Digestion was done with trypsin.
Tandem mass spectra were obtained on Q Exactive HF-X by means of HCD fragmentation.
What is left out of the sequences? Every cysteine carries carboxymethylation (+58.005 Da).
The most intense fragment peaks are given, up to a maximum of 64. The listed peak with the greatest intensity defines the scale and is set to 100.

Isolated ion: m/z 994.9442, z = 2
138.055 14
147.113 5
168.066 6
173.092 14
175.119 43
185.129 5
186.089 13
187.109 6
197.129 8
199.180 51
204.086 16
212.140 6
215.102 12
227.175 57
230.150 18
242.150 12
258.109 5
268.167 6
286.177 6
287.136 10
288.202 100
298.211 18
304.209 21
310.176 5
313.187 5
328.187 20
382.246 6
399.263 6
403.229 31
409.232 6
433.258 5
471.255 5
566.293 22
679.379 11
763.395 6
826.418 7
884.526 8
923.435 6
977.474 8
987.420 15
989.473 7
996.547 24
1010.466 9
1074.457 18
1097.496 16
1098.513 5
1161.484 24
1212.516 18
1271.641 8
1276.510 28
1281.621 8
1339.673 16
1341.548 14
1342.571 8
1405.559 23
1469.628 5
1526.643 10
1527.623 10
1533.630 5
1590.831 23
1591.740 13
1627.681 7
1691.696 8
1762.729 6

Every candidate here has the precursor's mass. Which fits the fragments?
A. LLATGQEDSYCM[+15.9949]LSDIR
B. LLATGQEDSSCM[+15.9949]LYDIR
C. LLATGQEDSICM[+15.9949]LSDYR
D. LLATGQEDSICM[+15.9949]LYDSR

Final answer: B, LLATGQEDSSCM[+15.9949]LYDIR. Number of matched b and y ions: 13 for A, 17 for B, 11 for C and 11 for D.

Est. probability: 0.90
Fragment annotation: {"y2": 288.202, "b2": 227.175, "a2": 199.180, "y1": 175.119, "y3": 403.229, "y10": 1276.510, "y9": 1161.484, "y11": 1405.559, "y4": 566.293, "b3": 298.211, "y10-CH4SO": 1212.516, "y8": 1074.457, "y9-CH4SO": 1097.496, "y7": 987.420, "int(AT)": 173.092, "y5": 679.379, "y13-CH4SO": 1526.643, "int(TGQ)": 287.136, "y14": 1691.696, "y14-CH4SO": 1627.681, "y6": 826.418, "int(LAT-H2O)": 268.167, "y15": 1762.729, "int(LAT)": 286.177, "b4": 399.263, "int(QE)": 258.109, "int(LA)": 185.129, "y12": 1533.630}